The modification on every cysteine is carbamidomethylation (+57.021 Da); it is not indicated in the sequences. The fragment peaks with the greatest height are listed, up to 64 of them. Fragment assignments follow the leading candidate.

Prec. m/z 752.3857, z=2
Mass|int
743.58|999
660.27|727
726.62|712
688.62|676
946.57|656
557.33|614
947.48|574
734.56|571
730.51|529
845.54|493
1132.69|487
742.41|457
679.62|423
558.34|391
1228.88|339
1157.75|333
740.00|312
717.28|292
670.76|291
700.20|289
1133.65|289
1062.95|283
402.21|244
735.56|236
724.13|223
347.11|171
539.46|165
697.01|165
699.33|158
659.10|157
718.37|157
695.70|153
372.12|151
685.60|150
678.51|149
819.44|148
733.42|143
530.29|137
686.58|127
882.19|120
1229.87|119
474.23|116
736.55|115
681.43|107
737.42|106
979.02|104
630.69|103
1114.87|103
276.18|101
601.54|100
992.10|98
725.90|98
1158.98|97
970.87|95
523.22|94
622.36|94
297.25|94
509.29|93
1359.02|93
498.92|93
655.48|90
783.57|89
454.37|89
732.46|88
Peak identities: 276.18 (y2), 557.33 (y5), 685.60 (y6), 845.54 (y7), 946.57 (y8), 1132.69 (y9), 660.27 (y11++), 724.13 (y12++), 372.12 (b4), 819.44 (b7), 1157.75 (b10), 679.62 (b12++), 530.29 (a5), 743.58 (prec-H2O++), 1133.65 (y9 M+1)
Proposed sequence: GKGEWTCKPIAEK (almost certain, 99%)
Molecular formula: C66H106N18O20S
Mass error: +1.1 ppm
Species: Mus musculus
Order taken from the database: G3-E4, P9-I10

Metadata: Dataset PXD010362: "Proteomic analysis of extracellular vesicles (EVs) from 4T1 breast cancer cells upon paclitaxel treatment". Sample origin: Mus musculus. The sample: strain: 4T1; material: extracellular vesicles; treatment: vehicle (cremophor); time: 72 h; medium: EV-depleted medium with 5% FBS. Which instrument? LTQ Orbitrap Elite. Expect fragment mass errors of up to 0.5 m/z.